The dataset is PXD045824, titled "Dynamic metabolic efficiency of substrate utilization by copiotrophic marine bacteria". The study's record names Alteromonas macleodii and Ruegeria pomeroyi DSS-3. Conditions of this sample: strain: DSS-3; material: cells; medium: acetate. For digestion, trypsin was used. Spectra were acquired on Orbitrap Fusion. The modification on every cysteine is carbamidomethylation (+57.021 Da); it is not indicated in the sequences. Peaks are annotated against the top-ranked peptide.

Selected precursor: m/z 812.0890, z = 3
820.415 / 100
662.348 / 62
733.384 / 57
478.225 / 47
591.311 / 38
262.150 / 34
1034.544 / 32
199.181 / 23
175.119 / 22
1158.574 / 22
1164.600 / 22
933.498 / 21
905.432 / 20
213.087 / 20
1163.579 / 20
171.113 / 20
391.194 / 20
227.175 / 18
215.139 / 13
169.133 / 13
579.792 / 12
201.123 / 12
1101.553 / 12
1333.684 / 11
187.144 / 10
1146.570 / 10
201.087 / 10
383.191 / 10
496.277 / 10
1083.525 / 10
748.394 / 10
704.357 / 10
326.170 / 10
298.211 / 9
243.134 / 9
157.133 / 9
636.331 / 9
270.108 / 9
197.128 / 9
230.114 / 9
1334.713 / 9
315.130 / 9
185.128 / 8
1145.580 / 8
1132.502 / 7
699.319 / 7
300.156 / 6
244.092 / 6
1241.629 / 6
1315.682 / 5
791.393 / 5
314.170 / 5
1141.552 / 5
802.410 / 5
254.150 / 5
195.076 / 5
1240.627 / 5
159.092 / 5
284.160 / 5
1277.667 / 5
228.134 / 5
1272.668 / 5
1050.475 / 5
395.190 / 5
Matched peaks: 175.119 is y1 +R, 262.150 is y2 +S, 391.194 is y3 +E, 478.225 is y4 +S, 591.311 is y5 +L, 662.348 is y6 +A, 733.384 is y7 +A, 820.415 is y8 +S, 933.498 is y9 +L, 1034.544 is y10 +T, 1163.579 is y11 +E, 1333.684 is y13 +GI, 227.175 is b2 +LI, 298.211 is b3 +A, 704.357 is b6 +ENY, 791.393 is b7 +S, 905.432 is b9 +GG, 1101.553 is b11 +PV, 1158.574 is b12 +G, 802.410 is y8-18, 1145.580 is y11-18, 1146.570 is y11-17, 1315.682 is y13-18, 1141.552 is b12-17, 199.181 is a2, 157.133 is IA-28 internal, 169.133 is PV-28 internal, 171.113 is GI internal, 185.128 is IA internal, 187.144 is TL-28 internal, 197.128 is PV internal, 201.087 is AE internal, 201.123 is LS internal, 215.139 is TL internal, 230.114 is SAA internal, 243.134 is IE internal, 244.092 is EN internal, 254.150 is GPV internal, 300.156 is GIE internal, 314.170 is IAE internal, 315.130 is AEN internal, 496.277 is PVGIE internal
Peptide matches: {"LIAENYSGGPVGIETLSAALSESR": 0.99}
PTMs: none
Calculated monoisotopic mass: 2433.2387 Da
Source protein: Holliday junction branch migration complex subunit RuvB (ruvB, Q5LNT8)
Protein's organism: Ruegeria pomeroyi
Measured neutral mass: 2433.245 Da
Residues whose order the peaks leave open: E4-Y6, P10-V11